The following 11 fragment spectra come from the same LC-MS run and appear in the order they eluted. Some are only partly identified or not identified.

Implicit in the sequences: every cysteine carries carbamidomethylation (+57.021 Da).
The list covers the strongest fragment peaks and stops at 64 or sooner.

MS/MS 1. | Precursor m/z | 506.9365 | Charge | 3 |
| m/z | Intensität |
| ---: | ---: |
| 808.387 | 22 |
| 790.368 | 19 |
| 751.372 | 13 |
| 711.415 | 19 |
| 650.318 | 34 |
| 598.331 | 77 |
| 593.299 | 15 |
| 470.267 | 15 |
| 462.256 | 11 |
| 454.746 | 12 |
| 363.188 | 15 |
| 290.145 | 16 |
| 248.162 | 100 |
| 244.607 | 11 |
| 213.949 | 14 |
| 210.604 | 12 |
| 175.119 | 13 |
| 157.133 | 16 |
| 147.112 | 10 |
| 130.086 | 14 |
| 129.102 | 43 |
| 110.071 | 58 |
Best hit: ALREQLGTGMVDTK (high)
Peaks accounted for:
129.102 y(1)-H2O
130.086 y(1)-NH3
147.112 y(1)
157.133 a(2)
248.162 y(2)
363.188 y(3)
462.256 y(4)
593.299 y(5)
598.331 b(5)
650.318 y(6)
711.415 b(6)
751.372 y(7)
808.387 y(8)

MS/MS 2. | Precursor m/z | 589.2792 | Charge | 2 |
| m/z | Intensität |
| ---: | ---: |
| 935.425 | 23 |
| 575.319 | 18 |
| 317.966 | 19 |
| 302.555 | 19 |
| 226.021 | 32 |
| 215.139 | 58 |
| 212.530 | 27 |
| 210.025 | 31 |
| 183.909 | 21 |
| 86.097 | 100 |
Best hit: IEDNMESIAR (low)
Peaks accounted for:
86.097 Imm-L/I
215.139 a(2)
575.319 y(5)
935.425 y(8)

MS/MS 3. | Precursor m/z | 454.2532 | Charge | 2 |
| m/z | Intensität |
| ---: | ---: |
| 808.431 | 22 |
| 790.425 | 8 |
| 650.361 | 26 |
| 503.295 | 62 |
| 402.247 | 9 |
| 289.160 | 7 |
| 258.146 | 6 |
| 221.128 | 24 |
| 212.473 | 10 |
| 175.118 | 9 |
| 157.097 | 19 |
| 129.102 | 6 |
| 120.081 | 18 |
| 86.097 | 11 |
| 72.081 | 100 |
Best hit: VGTFTLNR (high)
Peaks accounted for:
72.081 Imm-V
86.097 Imm-L/I
120.081 Imm-F
129.102 a(2)
157.097 b(2)
175.118 y(1)
258.146 b(3)
289.160 y(2)
402.247 y(3)
503.295 y(4)
650.361 y(5)
790.425 y(7)-H2O
808.431 y(7)

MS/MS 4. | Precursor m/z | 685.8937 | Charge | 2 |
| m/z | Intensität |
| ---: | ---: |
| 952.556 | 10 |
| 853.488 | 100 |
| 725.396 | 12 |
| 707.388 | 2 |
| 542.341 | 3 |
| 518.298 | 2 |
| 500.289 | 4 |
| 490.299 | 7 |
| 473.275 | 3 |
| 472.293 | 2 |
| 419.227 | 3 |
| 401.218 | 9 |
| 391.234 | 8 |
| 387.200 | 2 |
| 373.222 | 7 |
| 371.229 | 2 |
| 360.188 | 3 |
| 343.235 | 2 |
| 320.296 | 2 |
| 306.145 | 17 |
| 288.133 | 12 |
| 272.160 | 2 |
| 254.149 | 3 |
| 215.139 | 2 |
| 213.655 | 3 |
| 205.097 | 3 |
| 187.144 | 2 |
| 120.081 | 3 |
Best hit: FGTLVPVDRPAAK (fairly high)
Peaks accounted for:
120.081 Imm-F
187.144 int TL-CO
205.097 b(2)
215.139 int TL
272.160 y(3)-NH3
288.133 b(3)-H2O
306.145 b(3)
371.229 int GTLV
391.234 a(4)
401.218 b(4)-H2O
419.227 b(4)
490.299 a(5)
500.289 b(5)-H2O
518.298 b(5)
542.341 y(5)
853.488 y(8)
952.556 y(9)

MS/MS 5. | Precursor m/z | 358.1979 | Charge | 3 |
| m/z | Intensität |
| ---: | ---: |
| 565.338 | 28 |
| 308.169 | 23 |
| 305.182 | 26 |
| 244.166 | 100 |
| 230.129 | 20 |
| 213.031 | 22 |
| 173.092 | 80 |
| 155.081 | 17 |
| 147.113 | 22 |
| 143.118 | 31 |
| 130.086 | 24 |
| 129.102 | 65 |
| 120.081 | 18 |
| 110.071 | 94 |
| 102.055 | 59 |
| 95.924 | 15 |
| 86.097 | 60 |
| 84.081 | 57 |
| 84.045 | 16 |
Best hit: KDAGAWSIPK (low)
Peaks accounted for:
84.081 Imm-K-NH3
86.097 Imm-L/I
129.102 y(1)-H2O
130.086 y(1)-NH3
147.113 y(1)
244.166 y(2)

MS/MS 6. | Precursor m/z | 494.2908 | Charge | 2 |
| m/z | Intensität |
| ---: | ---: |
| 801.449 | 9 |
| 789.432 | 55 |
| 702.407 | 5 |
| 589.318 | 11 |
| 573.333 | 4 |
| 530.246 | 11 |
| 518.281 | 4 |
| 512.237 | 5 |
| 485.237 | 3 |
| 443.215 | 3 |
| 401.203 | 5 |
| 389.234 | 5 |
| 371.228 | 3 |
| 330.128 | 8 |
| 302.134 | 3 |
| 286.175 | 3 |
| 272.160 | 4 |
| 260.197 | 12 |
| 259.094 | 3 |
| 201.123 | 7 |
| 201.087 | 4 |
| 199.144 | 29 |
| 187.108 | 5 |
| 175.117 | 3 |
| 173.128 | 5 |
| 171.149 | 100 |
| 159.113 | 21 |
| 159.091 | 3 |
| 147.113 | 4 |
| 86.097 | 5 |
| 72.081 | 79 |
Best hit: VVSLAEEIK (high)
Peaks accounted for:
72.081 Imm-V
86.097 Imm-L/I
147.113 y(1)
159.113 int VS-CO
171.149 a(2)
173.128 int SL-CO
187.108 int VS
199.144 b(2)
201.087 int AE
201.123 int SL
259.094 int EE
260.197 y(2)
272.160 int SLA
286.175 b(3)
330.128 int AEE
371.228 y(3)-H2O
389.234 y(3)
401.203 int SLAE
443.215 int LAEE
518.281 y(4)
589.318 y(5)
702.407 y(6)
789.432 y(7)

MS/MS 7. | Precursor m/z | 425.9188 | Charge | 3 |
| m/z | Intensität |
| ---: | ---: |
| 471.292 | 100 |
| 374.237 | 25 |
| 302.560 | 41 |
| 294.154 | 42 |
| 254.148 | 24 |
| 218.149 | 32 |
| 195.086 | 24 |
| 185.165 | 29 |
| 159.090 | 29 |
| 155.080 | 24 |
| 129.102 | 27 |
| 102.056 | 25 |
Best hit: GHVLLEGVPGVAK (fairly high)
Peaks accounted for:
102.056 Imm-E
129.102 y(1)-H2O
155.080 int PG
195.086 b(2)
218.149 y(2)
254.148 int GVP
294.154 b(3)
374.237 y(4)
471.292 y(5)

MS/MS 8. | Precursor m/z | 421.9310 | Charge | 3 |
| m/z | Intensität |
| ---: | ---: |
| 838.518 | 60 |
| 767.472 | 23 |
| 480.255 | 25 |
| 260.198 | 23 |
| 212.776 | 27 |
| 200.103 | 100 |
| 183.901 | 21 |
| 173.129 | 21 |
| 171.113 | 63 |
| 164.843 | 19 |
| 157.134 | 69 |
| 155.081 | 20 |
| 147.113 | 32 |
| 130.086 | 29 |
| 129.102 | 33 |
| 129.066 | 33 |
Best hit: IGAAIASHALVLK (fairly high)
Peaks accounted for:
129.102 y(1)-H2O
130.086 y(1)-NH3
147.113 y(1)
171.113 b(2)
200.103 int GAA
260.198 y(2)
767.472 y(7)
838.518 y(8)

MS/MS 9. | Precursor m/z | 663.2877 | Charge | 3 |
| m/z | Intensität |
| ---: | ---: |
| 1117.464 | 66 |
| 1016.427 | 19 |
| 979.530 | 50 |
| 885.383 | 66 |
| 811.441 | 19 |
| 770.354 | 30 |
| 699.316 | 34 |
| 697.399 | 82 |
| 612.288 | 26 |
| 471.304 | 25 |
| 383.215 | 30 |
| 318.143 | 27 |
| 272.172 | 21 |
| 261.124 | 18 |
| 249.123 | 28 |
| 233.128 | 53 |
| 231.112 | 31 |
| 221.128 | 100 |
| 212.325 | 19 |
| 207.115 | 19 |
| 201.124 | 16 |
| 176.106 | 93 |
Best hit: FTFSSDSVTMDASGGDHAR (fairly high)
Peaks accounted for:
201.124 int VT
221.128 a(2)
231.112 b(2)-H2O
249.123 b(2)
383.215 y(3)
612.288 y(6)
699.316 y(7)
770.354 y(8)
885.383 y(9)
1016.427 y(10)
1117.464 y(11)

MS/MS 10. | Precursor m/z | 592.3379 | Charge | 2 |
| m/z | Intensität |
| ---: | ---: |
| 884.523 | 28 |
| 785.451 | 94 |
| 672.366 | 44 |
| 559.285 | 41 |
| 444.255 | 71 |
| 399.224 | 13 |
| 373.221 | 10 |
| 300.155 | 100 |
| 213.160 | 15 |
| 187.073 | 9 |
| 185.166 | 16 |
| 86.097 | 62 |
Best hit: ADLVLLDAPTR (high)
Peaks accounted for:
86.097 Imm-L/I
185.166 int LV-CO
187.073 b(2)
213.160 int LV
300.155 b(3)
373.221 y(3)
399.224 b(4)
444.255 y(4)
559.285 y(5)
672.366 y(6)
785.451 y(7)
884.523 y(8)

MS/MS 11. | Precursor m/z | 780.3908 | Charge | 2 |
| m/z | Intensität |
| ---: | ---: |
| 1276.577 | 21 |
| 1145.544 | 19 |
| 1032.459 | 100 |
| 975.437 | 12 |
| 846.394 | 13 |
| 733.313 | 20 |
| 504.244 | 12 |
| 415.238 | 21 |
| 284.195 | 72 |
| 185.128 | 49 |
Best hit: AIVMIGEIGGDAEER (high)
Peaks accounted for:
185.128 b(2)
284.195 b(3)
415.238 b(4)
504.244 y(4)
733.313 y(7)
846.394 y(8)
975.437 y(9)
1032.459 y(10)
1145.544 y(11)
1276.577 y(12)

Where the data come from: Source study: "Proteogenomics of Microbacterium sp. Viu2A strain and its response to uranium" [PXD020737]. The sample analysed here came from Microbacterium sp. Sample conditions: strain: Viu2A. Protease used: trypsin. The mass spectrometer used for acquisition was Q Exactive HF.